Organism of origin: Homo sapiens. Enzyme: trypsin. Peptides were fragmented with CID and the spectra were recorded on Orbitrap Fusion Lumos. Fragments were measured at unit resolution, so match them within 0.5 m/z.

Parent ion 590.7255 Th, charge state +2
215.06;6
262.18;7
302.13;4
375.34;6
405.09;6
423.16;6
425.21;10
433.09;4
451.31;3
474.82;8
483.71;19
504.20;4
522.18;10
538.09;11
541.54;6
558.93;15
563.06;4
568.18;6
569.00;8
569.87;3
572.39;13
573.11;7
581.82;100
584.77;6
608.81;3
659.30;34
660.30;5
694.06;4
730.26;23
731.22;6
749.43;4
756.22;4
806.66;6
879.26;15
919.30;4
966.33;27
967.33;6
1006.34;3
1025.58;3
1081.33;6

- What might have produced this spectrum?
  VDSC[Methylthio]ASM[Oxidation]YSR
ID confidence: 99%

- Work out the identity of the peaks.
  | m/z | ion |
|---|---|
| 215.06 | b2 |
| 262.18 | y2 |
| 302.13 | b3 |
| 423.16 | a4 |
| 425.21 | y3 |
| 433.09 | b4-H2O |
| 474.82 | y8-H2O++ |
| 483.71 | y8++ |
| 504.20 | b5-H2O |
| 522.18 | b5 |
| 572.39 | y4 |
| 581.82 | precursor-H2O++ |
| 659.30 | y5 |
| 660.30 | y5 isotope |
| 730.26 | y6 |
| 731.22 | y6 isotope |
| 756.22 | b7 |
| 879.26 | y7 |
| 919.30 | b8 |
| 966.33 | y8 |
| 967.33 | y8 isotope |
| 1006.34 | b9 |
| 1081.33 | y9 |

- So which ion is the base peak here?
  Peak m/z 581.82 -> precursor-H2O++: the whole peptide after loss of water.

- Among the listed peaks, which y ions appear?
  y2, y3, y4, y5, y6, y7, y8 and y9.

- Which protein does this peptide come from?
  AP-3 complex subunit delta-1 (AP3D1, O14617), residues 1100 to 1109.

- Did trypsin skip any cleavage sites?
  Count: 0.